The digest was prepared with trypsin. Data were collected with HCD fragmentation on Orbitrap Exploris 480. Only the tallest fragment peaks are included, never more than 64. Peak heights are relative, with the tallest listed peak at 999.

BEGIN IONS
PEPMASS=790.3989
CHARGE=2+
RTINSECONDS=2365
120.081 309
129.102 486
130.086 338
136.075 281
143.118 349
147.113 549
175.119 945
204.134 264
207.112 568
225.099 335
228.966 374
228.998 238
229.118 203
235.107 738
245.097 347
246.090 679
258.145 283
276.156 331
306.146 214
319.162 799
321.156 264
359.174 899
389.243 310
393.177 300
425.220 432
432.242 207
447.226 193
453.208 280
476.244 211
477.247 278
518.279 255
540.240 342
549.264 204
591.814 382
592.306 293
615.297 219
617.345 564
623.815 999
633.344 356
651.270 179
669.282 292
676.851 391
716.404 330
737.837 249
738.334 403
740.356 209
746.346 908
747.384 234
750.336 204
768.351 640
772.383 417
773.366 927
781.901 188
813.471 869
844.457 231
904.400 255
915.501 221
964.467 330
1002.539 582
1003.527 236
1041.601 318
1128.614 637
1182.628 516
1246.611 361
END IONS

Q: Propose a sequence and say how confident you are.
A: SFVPM[Oxidation]SAQVAVQSGR
Reliability: confident

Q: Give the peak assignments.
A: 623.815 is y12++; 175.119 is y1; 235.107 is b2; 1002.539 is y10; 207.112 is a2; 617.345 is y6; 1182.628 is y12-CH4SO; 591.814 is y12-CH4SO++; 1246.611 is y12; 716.404 is y7; 120.081 is imm F; 844.457 is y8; 915.501 is y9; 615.297 is y12-NH3++; 447.226 is y4